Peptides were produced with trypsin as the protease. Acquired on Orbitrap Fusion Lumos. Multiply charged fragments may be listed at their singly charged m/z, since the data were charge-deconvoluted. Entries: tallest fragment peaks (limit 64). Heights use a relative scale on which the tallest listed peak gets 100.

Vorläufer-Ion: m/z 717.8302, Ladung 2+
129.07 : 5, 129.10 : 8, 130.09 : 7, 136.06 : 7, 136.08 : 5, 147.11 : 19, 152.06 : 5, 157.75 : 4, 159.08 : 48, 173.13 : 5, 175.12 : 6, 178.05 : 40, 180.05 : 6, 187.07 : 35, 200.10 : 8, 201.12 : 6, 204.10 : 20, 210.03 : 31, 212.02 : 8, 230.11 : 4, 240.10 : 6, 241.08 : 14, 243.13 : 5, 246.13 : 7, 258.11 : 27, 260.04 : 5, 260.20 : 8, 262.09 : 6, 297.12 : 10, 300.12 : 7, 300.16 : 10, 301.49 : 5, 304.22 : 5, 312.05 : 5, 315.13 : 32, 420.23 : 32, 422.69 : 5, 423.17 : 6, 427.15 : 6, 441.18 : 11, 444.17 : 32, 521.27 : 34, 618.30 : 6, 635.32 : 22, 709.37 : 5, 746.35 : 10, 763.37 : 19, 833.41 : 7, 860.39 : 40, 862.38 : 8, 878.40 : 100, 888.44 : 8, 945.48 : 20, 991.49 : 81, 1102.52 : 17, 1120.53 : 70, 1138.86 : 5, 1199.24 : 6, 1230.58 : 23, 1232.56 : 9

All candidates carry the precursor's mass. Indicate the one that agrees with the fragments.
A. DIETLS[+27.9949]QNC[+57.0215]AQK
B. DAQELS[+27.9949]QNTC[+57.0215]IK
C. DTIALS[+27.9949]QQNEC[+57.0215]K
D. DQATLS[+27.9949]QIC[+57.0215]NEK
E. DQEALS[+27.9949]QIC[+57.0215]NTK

B
Match counts for b and y ions: 1 for A, 12 for B, 1 for C, 3 for D and 6 for E.

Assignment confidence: strong, 90%
Peak identities:
- y1-H2O, 129.10
- y1-NH3, 130.09
- y1, 147.11
- a2, 159.08
- b2, 187.07
- internal AQ, 200.10
- internal QE-CO, 230.11
- internal QE-H2O, 240.10
- internal EL, 243.13
- internal QE, 258.11
- y2, 260.20
- internal TC[+57.0215], 262.09
- b3-H2O, 297.12
- b3, 315.13
- y3, 420.23
- b4-NH3, 427.15
- b4, 444.17
- y4, 521.27
- y5-NH3, 618.30
- y5, 635.32
- y6-NH3, 746.35
- y6, 763.37
- y7-H2O, 860.39
- y7, 878.40
- y8, 991.49
- y9-H2O, 1102.52
- y9, 1120.53
- y10-H2O, 1230.58